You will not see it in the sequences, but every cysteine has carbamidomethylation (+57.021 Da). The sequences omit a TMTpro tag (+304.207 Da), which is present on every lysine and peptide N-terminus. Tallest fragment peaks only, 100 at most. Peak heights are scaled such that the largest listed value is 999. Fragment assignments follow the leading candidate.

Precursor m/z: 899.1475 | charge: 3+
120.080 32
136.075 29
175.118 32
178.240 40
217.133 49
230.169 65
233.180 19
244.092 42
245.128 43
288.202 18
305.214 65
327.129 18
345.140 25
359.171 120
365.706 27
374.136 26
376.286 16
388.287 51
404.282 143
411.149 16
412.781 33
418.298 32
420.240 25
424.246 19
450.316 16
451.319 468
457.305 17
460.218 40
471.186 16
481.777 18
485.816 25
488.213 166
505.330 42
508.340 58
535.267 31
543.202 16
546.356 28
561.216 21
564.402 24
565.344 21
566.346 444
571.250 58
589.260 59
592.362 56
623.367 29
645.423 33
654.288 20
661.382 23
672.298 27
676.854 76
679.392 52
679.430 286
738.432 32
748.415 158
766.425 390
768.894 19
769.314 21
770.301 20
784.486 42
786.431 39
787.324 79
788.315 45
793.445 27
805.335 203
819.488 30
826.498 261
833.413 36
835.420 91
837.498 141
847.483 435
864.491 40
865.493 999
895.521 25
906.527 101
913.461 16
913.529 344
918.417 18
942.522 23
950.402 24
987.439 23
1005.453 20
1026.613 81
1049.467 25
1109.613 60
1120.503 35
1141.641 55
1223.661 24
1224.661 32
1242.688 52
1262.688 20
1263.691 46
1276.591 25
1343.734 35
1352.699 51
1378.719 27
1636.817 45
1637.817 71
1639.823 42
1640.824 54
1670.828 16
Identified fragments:
- 451.319: y1
- 566.346: y2
- 679.430: y3
- 826.498: y4
- 913.529: y5
- 1026.613: y6
- 1141.641: y7
- 1242.688: y8
- 1343.734: y9
- 404.282: b1
- 505.330: b2
- 592.362: b3
- 679.392: b4
- 766.425: b5
- 865.493: b6
- 1109.613: b8
- 1223.661: b9
- 1352.699: b10
- 895.521: y5-H2O
- 661.382: b4-H2O
- 748.415: b5-H2O
- 847.483: b6-H2O
- 376.286: a1
- 738.432: a5
- 837.498: a6
- 217.133: int. PF-CO
- 244.092: int. NE
- 245.128: int. PF
- 327.129: int. NET-H2O
- 345.140: int. NET
- 359.171: int. PFN
- 488.213: int. PFNE
- 589.260: int. PFNET
- 120.080: immonium F
- 305.214: cleaved tag
- 1224.661: b9 M+1
Peptide: VTSSSVPFNETTDLSFLDK (0.99)
Chemical formula: C108[13C]14H193N23[15N]4O40
Theoretical neutral mass: 2694.4249 Da
Precursor mass error: -1.6 ppm
Matched intensity: 70%
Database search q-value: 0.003
Species: Homo sapiens
Cleavage: one end was not made by the enzyme
Order not shown by the fragments: P7-F8

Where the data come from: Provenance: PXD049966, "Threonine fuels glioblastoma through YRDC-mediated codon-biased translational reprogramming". The sample was prepared from Homo sapiens. Recorded for this sample: strain: GSC456; material: glioblastoma stem cells; health: glioblastoma; fraction: 04. Protease: trypsin. Spectra from Orbitrap Fusion Lumos, fragmentation method HCD.